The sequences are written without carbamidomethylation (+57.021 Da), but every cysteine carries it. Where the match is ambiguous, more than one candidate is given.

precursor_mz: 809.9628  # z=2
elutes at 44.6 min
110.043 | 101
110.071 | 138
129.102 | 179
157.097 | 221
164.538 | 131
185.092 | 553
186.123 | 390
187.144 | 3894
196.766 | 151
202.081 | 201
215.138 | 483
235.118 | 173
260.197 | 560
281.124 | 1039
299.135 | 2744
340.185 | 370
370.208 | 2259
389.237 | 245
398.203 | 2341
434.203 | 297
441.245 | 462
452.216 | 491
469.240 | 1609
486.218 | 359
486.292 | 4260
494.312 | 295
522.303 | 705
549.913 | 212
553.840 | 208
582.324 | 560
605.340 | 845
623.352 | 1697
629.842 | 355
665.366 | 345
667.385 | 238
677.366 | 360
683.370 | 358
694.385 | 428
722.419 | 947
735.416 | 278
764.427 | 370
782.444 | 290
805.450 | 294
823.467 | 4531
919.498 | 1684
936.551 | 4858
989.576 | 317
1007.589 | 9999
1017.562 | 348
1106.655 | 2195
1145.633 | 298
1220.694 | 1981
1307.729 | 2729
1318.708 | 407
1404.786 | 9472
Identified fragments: 469.24 b4; 667.39 b6; 764.43 b7; 989.58 b9; 129.10 y1-H2O; 452.22 b4-NH3; 486.29 b9-H2O^2; 441.25 a4
Candidate peptides: {"KPENVVPPKKEEPK": "90%"}
PTMs: none
Calculated mass: 1617.9090 Da
Precursor mass error: +1.3 ppm
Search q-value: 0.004
Protein: LPXTG cell wall anchor domain-containing protein (CV021_15705, A0A7Z1S6M0)
Protein's organism: Staphylococcus aureus
Measured neutral mass: 1617.911 Da

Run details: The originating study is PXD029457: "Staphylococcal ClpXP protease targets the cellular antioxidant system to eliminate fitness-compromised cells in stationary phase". Organism of origin: Staphylococcus aureus. The protease used was trypsin. Analysis was carried out on Orbitrap Fusion Lumos.